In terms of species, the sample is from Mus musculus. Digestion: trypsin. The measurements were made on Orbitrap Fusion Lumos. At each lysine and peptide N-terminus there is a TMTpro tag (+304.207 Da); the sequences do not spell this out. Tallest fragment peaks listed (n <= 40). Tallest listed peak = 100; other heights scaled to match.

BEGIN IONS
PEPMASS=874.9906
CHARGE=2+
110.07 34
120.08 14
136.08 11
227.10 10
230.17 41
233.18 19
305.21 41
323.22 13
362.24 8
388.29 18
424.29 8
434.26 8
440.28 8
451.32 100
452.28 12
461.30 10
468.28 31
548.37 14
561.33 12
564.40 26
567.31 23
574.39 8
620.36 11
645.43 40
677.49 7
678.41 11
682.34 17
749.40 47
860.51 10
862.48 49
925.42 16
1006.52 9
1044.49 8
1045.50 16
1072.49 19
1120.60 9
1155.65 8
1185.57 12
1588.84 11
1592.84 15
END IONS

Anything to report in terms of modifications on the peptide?
No, none to report.

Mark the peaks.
[(451.32, "y1"), (564.40, "y2"), (677.49, "y3"), (452.28, "b1"), (567.31, "b2"), (682.34, "b3"), (925.42, "b5"), (1072.49, "b6"), (1185.57, "b7"), (424.29, "a1"), (1044.49, "a6"), (120.08, "imm. F"), (305.21, "cleaved tag")]

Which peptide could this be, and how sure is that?
FDDENFILK
Confidence: 99%
Next best: none found